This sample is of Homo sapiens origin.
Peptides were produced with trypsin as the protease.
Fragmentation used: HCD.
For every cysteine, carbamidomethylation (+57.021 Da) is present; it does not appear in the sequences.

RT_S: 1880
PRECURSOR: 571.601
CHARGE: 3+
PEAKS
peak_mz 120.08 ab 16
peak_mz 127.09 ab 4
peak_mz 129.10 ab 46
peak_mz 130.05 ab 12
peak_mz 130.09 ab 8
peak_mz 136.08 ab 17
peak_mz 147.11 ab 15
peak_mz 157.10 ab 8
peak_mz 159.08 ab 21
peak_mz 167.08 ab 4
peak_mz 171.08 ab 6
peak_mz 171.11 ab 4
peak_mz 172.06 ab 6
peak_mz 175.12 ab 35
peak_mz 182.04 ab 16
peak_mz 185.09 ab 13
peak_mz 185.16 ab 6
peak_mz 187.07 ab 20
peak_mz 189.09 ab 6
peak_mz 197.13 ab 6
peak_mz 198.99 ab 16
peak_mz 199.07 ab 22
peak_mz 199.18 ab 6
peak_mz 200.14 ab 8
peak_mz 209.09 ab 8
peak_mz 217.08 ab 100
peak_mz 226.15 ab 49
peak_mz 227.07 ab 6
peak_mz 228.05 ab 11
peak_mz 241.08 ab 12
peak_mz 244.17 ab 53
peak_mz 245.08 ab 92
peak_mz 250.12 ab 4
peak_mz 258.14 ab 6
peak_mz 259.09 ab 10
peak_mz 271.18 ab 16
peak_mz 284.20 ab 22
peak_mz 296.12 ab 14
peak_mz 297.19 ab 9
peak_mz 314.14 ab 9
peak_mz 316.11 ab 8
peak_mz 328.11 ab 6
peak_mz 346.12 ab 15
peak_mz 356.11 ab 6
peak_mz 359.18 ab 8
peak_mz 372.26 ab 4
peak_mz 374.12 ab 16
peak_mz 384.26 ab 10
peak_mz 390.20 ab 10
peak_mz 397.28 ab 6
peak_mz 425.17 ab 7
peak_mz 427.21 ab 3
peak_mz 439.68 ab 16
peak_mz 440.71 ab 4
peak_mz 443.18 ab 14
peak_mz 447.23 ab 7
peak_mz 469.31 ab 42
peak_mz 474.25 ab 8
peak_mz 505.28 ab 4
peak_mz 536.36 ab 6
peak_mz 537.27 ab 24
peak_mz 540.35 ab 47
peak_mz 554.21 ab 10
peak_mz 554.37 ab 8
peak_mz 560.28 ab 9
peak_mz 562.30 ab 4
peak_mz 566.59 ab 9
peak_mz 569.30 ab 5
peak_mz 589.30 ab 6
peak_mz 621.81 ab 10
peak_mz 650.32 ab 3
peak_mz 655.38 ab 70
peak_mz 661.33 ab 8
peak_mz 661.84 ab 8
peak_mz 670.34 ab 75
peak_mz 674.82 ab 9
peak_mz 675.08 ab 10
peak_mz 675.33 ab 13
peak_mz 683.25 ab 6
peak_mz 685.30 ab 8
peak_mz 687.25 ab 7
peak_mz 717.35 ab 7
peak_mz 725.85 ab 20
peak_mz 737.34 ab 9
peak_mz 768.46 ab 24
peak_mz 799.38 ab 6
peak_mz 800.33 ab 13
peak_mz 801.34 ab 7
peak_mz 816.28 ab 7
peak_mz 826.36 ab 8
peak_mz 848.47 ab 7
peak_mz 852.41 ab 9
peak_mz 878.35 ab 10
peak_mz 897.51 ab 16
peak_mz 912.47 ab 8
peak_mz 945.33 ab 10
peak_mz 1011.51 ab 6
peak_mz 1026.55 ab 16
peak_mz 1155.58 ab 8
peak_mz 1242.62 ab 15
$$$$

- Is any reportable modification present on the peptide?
  Yes. On the peptide: deamidation on N1.

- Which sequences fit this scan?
  N[Deamidated]EEPSEEEIDAPKPK - high, 99%

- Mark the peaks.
  * 147.11 = y1
* 244.17 = y2
* 372.26 = y3
* 469.31 = y4
* 540.35 = y5
* 655.38 = y6
* 768.46 = y7
* 897.51 = y8
* 1026.55 = y9
* 1155.58 = y10
* 1242.62 = y11
* 621.81 = y11 2+
* 670.34 = y12 2+
* 447.23 = y12 3+
* 799.38 = y14 2+
* 245.08 = b2
* 374.12 = b3
* 687.25 = b6
* 816.28 = b7
* 945.33 = b8
* 129.10 = y1-H2O
* 130.09 = y1-NH3
* 226.15 = y2-H2O
* 569.30 = y10-H2O 2+
* 661.33 = y12-H2O 2+
* 661.84 = y12-NH3 2+
* 725.85 = y13-H2O 2+
* 227.07 = b2-H2O
* 228.05 = b2-NH3
* 356.11 = b3-H2O
* 217.08 = a2
* 346.12 = a3
* 157.10 = PS-CO internal
* 159.08 = DA-CO internal
* 167.08 = PS-H2O internal
* 185.09 = PS internal
* 187.07 = DA internal
* 241.08 = EE-H2O internal
* 259.09 = EE internal
* 296.12 = EPS-H2O internal
* 297.19 = APK internal
* 314.14 = EPS internal
* 443.18 = EEPS internal